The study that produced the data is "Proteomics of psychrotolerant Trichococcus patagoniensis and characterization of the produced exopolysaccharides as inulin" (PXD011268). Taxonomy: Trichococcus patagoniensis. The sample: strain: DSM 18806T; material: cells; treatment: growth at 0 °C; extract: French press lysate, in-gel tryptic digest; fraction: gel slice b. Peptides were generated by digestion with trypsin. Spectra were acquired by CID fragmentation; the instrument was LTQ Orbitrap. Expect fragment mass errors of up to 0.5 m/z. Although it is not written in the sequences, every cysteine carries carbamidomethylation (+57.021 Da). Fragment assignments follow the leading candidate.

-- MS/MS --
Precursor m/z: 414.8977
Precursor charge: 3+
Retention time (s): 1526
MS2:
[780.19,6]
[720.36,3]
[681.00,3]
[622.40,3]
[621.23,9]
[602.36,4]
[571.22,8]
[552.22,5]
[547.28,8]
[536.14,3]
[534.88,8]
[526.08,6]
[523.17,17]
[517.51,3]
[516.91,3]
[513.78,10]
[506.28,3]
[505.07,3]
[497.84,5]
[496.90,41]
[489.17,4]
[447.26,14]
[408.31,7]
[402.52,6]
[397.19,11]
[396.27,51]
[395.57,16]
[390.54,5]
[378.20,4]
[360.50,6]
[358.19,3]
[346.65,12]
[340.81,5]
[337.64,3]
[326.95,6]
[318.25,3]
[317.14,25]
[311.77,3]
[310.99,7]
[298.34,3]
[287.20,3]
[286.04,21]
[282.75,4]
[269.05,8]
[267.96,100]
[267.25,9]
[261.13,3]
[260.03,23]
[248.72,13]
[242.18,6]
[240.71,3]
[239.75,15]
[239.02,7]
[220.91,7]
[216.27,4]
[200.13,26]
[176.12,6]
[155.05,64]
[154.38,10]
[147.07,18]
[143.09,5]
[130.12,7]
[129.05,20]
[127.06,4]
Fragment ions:
129.05,y1-H2O
147.07,y1
317.14,a3
513.78,y8²⁺
523.17,y4
571.22,y9²⁺
621.23,b5
720.36,b6
Suggested sequence: TDKLYVQFTK
Reliability: high, 99%
Mods: none | Calculated monoisotopic mass: 1241.6656 Da | Precursor mass error: +4.6 ppm | Species: Trichococcus patagoniensis